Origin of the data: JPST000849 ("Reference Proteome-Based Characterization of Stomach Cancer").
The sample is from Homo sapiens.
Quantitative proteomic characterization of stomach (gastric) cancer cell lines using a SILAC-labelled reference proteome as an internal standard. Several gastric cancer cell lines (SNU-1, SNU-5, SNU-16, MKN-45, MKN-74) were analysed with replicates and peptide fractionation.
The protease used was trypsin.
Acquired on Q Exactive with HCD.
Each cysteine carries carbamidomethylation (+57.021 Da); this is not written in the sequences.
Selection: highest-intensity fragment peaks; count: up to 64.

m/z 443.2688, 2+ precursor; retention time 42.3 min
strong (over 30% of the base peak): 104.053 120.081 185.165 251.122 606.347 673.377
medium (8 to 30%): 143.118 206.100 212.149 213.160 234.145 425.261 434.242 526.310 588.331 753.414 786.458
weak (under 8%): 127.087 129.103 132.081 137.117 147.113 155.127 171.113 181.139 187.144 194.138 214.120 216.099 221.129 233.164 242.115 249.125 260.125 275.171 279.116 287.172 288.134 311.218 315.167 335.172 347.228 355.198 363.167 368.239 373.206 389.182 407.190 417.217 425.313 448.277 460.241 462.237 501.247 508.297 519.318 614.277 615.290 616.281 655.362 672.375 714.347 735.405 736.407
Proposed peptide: VIFTGGVGK[+8.0142]
ID confidence: 0.99
Modifications: a heavy SILAC label on K9
Elemental formula: C35[13C]6H68N8[15N]2O11
Mass error: +2.2 ppm
Intensity explained: 56%
Protein match: Choline/ethanolaminephosphotransferase 1 (CEPT1, Q9Y6K0)
Location: 268-276
Organism: Homo sapiens
Neutral mass: 884.523 Da
Order not fixed by the main ion series: none
Annotation: y1 = 155.13, y2 = 212.15, y3 = 311.22, y4 = 368.24, y5 = 425.26, y6 = 526.31, y7 = 673.38, y8 = 786.46, b2 = 213.16, y1-H2O = 137.12, y2-H2O = 194.14, y6-H2O = 508.30, y7-H2O = 655.36, a2 = 185.17, int(GGV) = 214.12, int(TGG) = 216.10, int(FT-CO) = 221.13, int(FT) = 249.13, int(TGGV) = 315.17, int(FTGG) = 363.17, imm. F = 120.08